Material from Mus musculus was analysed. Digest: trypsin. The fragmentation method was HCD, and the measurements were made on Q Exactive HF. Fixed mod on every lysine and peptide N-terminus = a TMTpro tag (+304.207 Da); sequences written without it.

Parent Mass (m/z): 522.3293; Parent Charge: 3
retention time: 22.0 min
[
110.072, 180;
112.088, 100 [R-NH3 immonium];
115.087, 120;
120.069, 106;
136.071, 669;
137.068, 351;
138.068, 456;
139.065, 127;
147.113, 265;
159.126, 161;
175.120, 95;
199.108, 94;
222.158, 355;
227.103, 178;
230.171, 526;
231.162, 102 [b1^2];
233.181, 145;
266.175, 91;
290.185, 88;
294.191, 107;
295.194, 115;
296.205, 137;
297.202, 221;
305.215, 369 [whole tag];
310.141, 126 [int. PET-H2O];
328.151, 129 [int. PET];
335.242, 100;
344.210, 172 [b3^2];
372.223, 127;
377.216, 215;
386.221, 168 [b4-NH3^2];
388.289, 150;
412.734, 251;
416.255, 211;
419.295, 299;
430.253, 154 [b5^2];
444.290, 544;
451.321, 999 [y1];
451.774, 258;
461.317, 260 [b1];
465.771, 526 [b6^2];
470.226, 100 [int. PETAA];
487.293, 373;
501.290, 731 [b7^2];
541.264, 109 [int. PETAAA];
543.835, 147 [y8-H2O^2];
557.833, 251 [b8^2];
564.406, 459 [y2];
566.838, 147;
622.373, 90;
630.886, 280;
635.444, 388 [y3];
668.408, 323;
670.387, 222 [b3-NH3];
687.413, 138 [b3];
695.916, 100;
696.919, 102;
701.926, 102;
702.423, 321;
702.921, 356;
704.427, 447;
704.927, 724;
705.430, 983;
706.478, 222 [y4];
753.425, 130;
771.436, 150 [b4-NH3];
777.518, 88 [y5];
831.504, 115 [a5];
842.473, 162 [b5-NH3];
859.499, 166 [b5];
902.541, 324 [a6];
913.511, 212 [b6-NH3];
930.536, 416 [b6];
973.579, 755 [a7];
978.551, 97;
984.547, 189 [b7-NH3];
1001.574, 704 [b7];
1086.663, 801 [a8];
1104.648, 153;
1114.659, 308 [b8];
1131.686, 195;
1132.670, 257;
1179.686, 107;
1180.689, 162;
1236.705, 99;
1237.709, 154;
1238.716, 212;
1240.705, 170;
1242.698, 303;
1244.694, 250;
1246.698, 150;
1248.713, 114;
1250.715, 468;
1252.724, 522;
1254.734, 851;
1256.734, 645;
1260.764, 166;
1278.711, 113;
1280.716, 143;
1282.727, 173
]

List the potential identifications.
RPETAAALK
How sure: 0.99

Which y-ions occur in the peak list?
y1, y2, y3, y4 and y5.

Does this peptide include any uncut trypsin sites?
No.